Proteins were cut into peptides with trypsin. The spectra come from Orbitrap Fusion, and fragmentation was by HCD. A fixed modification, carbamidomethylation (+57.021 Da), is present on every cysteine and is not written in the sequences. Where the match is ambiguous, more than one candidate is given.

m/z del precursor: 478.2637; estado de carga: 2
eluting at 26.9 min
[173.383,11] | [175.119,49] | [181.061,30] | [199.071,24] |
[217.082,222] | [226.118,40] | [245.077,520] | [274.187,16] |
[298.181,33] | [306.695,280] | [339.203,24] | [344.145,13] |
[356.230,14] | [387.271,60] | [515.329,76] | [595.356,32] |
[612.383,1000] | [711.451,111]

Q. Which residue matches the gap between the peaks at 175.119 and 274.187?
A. The match is valine (V): gap 99.068, residue mass 99.068.

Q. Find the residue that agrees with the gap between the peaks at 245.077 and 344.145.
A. Difference 99.068, in line with valine (V) (residue mass 99.068).

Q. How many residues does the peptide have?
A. 8 amino acid residues.

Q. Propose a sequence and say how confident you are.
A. DEVPQIVR (very strong)

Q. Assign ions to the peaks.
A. 175.119 y1, 217.082 a2, 226.118 internal PQ, 245.077 b2, 274.187 y2, 298.181 y5-NH3 2+, 306.695 y5 2+, 339.203 internal PQI, 344.145 b3, 356.230 y6 2+, 387.271 y3, 515.329 y4, 595.356 y5-NH3, 612.383 y5, 711.451 y6

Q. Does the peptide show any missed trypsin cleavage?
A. No.

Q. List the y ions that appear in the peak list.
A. y1, y2, y3, y4, y5 and y6.

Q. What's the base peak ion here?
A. Peak at m/z 612.383, assigned y5: the last 5 residues (PQIVR), charge 1+.